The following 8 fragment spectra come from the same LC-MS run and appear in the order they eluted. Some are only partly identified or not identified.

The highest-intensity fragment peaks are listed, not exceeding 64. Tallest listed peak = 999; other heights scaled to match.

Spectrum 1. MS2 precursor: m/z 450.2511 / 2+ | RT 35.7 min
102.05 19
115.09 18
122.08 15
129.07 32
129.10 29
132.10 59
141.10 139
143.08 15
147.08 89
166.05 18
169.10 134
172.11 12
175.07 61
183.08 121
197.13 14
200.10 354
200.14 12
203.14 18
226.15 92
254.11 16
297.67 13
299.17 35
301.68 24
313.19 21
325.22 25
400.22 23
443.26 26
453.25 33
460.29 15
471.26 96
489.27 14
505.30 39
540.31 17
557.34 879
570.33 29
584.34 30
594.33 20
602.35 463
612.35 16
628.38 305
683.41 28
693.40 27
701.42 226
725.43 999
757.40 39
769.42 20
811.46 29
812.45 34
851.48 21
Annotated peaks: 132.10 [y1], 203.14 [y2], 460.29 [y4], 557.34 [y5], 628.38 [y6], 725.43 [y7], 175.07 [b2], 443.26 [y4-NH3], 540.31 [y5-NH3], 254.11 [b3-H2O], 147.08 [a2], 141.10 [internal PA-CO], 169.10 [internal PA], 594.33 [internal PAPRTA]
Candidate peptides:
- SSPAPRTAL - confident
Formula: C38H66N12O13; Error: +0.5 ppm; Explained intensity: 58%; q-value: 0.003

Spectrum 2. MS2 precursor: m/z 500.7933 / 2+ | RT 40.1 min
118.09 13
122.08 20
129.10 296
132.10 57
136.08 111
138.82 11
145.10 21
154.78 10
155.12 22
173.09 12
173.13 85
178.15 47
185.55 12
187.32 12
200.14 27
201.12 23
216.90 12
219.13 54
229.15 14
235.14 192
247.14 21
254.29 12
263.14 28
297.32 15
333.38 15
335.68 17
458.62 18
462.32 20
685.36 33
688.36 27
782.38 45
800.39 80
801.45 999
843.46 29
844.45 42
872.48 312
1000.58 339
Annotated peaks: 132.10 [y1], 229.15 [y2], 688.36 [y6], 801.45 [y7], 872.48 [y8], 200.14 [b2], 335.68 [y6-H2O++], 1000.58 [p], 173.13 [internal IS-CO], 201.12 [internal IS]
Candidate peptides:
- KAISTRDPL - leaning
- KALKAQNDL - doubtful

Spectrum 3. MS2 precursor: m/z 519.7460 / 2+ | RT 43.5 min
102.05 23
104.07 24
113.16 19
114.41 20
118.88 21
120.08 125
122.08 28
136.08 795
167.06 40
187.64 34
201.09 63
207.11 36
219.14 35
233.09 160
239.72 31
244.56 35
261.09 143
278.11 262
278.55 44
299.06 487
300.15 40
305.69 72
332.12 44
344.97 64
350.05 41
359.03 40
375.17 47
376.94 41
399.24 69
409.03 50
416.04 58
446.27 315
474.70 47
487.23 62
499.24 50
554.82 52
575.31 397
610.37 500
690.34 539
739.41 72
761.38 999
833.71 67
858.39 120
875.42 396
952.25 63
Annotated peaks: 219.14 [y2], 446.27 [y4], 575.31 [y5], 690.34 [y6], 761.38 [y7], 875.42 [y8], 278.11 [b2], 858.39 [y8-NH3], 261.09 [b2-NH3], 332.12 [b3-NH3], 201.09 [internal EA], 102.05 [imm(E)], 136.08 [imm(Y)]
Candidate peptides:
- YNADEARSL - confident
Formula: C43H67N13O17; Error: -0.3 ppm; Explained intensity: 62%; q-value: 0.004

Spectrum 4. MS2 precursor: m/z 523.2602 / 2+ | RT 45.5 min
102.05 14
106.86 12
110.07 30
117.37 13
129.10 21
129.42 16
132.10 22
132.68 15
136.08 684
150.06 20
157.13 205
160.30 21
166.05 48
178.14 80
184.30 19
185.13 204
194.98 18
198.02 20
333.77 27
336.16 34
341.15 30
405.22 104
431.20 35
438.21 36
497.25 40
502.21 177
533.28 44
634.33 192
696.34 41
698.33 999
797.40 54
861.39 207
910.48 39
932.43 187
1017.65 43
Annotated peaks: 166.05 [y1], 502.21 [y4], 698.33 [y6], 861.39 [y7], 431.20 [y7++], 932.43 [y8], 185.13 [b2], 102.05 [y1-CH4SO], 438.21 [y4-CH4SO], 634.33 [y6-CH4SO], 341.15 [y6-NH3++], 157.13 [a2], 405.22 [internal PVHA], 497.25 [internal YPVH], 533.28 [internal PVHAQ], 110.07 [imm(H)], 136.08 [imm(Y)]
Candidate peptides:
- LAYPVHAQM[Oxidation] - fairly confident
Formula: C47H72N12O13S; Error: -0.4 ppm; Explained intensity: 86%; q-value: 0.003

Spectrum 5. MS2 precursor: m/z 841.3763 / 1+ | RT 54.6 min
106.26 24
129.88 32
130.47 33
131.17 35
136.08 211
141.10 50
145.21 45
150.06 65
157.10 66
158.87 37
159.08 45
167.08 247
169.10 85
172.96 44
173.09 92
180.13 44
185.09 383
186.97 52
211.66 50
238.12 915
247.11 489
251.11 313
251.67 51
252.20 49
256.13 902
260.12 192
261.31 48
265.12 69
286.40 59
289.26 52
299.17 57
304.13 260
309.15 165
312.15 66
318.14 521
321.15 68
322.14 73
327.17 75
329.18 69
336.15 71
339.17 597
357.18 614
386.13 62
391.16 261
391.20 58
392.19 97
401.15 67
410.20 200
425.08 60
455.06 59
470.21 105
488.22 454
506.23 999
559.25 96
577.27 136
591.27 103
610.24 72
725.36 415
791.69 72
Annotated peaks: 150.06 [y1], 251.11 [y2], 322.14 [y3], 506.23 [y5], 577.27 [y6], 265.12 [b2], 336.15 [b3], 591.27 [b6], 304.13 [y3-H2O], 391.16 [y4-H2O], 488.22 [y5-H2O], 559.25 [y6-H2O], 238.12 [internal APS-H2O], 256.13 [internal APS], 260.12 [internal SAT], 327.17 [internal APSA], 357.18 [internal TAPS], 136.08 [imm(Y)]
Candidate peptides:
- YTAPSATM - fairly confident
Formula: C36H56N8O13S; Error: +0.3 ppm; Explained intensity: 54%; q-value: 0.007

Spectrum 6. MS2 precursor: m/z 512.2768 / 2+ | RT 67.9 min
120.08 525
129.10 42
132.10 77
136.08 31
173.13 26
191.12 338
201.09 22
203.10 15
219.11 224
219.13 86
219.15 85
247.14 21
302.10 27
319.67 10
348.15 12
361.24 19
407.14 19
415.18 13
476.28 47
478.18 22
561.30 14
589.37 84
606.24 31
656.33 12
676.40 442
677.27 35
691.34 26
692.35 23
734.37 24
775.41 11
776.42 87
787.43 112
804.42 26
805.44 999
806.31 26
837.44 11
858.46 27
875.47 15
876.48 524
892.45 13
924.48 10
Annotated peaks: 132.10 [y1], 219.13 [y2], 476.28 [y4], 589.37 [y5], 676.40 [y6], 805.44 [y7], 876.48 [y8], 219.11 [b2], 348.15 [b3], 892.45 [b8], 787.43 [y7-H2O], 858.46 [y8-H2O], 191.12 [a2], 201.09 [internal AE], 120.08 [imm(F)]
Candidate peptides:
- FAESLRTSL - confident
Formula: C45H74N12O15; Error: -0.6 ppm; Explained intensity: 84%; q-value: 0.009

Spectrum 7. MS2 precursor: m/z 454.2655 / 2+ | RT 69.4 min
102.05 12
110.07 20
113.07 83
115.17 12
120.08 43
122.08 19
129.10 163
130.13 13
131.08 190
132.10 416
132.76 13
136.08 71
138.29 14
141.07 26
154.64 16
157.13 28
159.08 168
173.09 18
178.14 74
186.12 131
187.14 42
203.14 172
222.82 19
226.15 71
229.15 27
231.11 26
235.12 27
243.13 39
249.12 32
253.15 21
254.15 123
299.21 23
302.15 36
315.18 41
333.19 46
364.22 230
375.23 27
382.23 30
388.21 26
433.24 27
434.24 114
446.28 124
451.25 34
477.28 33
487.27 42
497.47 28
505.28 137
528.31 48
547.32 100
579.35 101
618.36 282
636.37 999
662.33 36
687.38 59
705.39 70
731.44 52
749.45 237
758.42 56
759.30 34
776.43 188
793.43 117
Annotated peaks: 132.10 [y1], 203.14 [y2], 451.25 [y4], 579.35 [y5], 636.37 [y6], 749.45 [y7], 375.23 [y7++], 159.08 [b2], 705.39 [b7], 776.43 [b8], 433.24 [y4-H2O], 618.36 [y6-H2O], 731.44 [y7-H2O], 141.07 [b2-H2O], 254.15 [b3-H2O], 687.38 [b7-H2O], 758.42 [b8-H2O], 131.08 [a2], 173.09 [internal TA], 186.12 [internal GK], 231.11 [internal FT-H2O], 249.12 [internal FT], 299.21 [internal IGK], 333.19 [internal GKF], 434.24 [internal GKFT], 446.28 [internal IGKF], 120.08 [imm(F)]
Candidate peptides:
- GTIGKFTAL - fairly confident
Formula: C42H70N10O12; Error: -1.1 ppm; Explained intensity: 69%; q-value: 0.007

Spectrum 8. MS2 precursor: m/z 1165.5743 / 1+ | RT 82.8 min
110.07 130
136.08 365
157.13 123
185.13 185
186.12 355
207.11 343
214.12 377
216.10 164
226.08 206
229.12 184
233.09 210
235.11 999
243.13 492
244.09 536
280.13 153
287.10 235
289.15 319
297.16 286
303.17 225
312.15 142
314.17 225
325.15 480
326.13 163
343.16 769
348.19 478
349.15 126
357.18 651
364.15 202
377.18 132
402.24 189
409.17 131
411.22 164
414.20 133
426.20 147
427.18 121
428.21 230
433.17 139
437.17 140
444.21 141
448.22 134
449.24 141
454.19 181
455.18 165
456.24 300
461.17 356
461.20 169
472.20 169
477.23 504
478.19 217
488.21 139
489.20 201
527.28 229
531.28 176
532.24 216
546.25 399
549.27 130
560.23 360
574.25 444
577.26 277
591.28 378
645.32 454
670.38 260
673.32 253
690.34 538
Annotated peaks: 235.11 [b2], 348.19 [b3], 477.23 [b4], 591.28 [b5], 690.34 [b6], 574.25 [b5-NH3], 673.32 [b6-NH3], 207.11 [a2], 449.24 [a4], 314.17 [internal AIE], 325.15 [internal ENV-H2O], 343.16 [internal ENV], 357.18 [internal IEN], 428.21 [internal AIEN], 444.21 [internal NVET], 456.24 [internal IENV], 472.20 [internal ENVE], 136.08 [imm(Y)]
Candidate peptides:
- YAIENVETNL - fairly confident
Formula: C51H80N12O19; Error: +0.6 ppm; Explained intensity: 42%; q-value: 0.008

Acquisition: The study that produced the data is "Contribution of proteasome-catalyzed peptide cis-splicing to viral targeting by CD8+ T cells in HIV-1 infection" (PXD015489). Sample: Homo sapiens. Recorded for this sample: strain: CD4.221 HLA-C*03:03 transfectant; material: B cell line cells; treatment: HIV-1 NL4-3 infection; extract: HLA class I-bound peptides (W6/32 immunoprecipitation). Measurement was carried out with no protease digestion. Measurements were performed with Orbitrap Fusion Lumos as the instrument.